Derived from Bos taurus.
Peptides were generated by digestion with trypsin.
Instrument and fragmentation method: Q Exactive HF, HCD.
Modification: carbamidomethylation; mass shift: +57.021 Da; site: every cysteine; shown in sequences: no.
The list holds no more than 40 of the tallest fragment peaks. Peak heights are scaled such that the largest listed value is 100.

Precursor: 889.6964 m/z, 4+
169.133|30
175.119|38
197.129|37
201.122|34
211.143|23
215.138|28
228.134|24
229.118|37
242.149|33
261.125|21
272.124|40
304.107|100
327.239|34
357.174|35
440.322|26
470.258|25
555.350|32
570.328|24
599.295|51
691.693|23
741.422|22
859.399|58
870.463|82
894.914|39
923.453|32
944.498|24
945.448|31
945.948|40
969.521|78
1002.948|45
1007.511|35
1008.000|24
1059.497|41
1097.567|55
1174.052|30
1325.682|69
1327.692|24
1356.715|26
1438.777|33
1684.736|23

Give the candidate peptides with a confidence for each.
1) KVVLDGEEVQIDILDTAGQEDYAAIRDNYFR | secure

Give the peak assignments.
* 175.119 = y1
* 599.295 = y4
* 859.399 = y14 2+
* 894.914 = y15 2+
* 945.448 = y16 2+
* 1002.948 = y17 2+
* 1059.497 = y18 2+
* 327.239 = b3
* 440.322 = b4
* 555.350 = b5
* 741.422 = b7
* 870.463 = b8
* 969.521 = b9
* 1097.567 = b10
* 1325.682 = b12
* 1438.777 = b13
* 211.143 = b2-NH3
* 201.122 = internal LD-CO
* 228.134 = internal VQ
* 229.118 = internal LD
* 242.149 = internal QI
* 357.174 = internal EVQ
* 470.258 = internal EVQI
* 945.948 = y16 2+ isotope

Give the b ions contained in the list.
b3, b4, b5, b7, b8, b9, b10, b12 and b13.

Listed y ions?
y1, y4, y14, y15, y16, y17 and y18.